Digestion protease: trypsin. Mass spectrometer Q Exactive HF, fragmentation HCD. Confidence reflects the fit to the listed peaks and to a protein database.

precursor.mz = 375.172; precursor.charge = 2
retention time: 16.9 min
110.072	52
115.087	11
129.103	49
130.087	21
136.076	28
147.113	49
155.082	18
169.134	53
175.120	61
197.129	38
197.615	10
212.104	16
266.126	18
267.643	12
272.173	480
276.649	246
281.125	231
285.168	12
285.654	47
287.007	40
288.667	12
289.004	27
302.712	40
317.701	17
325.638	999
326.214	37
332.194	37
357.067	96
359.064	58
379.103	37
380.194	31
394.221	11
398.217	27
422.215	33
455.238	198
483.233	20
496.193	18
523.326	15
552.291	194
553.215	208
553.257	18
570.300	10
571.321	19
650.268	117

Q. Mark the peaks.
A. 155.082: int(PG) | 169.134: a2 | 175.120: y1 | 197.129: b2 | 212.104: int(PGG) | 272.173: y2 | 276.649: y6-H3PO4^2 | 325.638: y6^2 | 379.103: int(PGGS(ph)) | 380.194: b5-H3PO4 | 398.217: y4-H3PO4 | 455.238: y5-H3PO4 | 496.193: y4 | 552.291: y6-H3PO4 | 553.215: y5 | 650.268: y6

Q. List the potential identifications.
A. VPGGS(ph)PR (99%)

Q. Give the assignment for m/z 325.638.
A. mz=325.638; ion=y6^2; description=the last 6 residues (PGGSPR), charge 2+

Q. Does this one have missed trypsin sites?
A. Missed sites: 0.